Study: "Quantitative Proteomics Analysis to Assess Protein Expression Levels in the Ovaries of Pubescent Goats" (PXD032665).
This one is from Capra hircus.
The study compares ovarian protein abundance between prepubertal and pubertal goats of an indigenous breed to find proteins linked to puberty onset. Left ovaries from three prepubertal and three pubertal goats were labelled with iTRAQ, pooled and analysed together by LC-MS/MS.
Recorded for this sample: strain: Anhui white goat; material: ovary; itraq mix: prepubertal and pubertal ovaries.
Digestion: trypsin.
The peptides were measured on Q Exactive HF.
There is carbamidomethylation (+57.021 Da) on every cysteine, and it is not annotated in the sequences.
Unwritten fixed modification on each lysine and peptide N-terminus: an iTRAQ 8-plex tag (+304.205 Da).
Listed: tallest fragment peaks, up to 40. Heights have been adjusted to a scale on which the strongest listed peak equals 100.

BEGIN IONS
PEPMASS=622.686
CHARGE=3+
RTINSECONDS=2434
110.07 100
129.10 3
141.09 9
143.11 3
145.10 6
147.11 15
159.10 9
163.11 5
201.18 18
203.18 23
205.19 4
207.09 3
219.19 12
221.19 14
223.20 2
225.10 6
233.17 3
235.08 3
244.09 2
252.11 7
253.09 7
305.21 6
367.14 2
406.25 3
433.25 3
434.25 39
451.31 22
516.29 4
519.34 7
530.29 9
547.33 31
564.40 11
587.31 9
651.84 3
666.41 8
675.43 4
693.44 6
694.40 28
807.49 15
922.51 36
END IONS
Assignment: ELFLDHNELK (near certain, 99%)
Cleavages seen: 9 of 9
Peak identities: 451.31 = y1 | 564.40 = y2 | 693.44 = y3 | 434.25 = b1 | 547.33 = b2 | 694.40 = b3 | 807.49 = b4 | 922.51 = b5 | 530.29 = b6 2+ | 587.31 = b7 2+ | 651.84 = b8 2+ | 675.43 = y3-H2O | 406.25 = a1 | 519.34 = a2 | 666.41 = a3 | 225.10 = internal DH-CO | 252.11 = internal HN | 253.09 = internal DH | 367.14 = internal DHN | 110.07 = imm. H | 305.21 = whole tag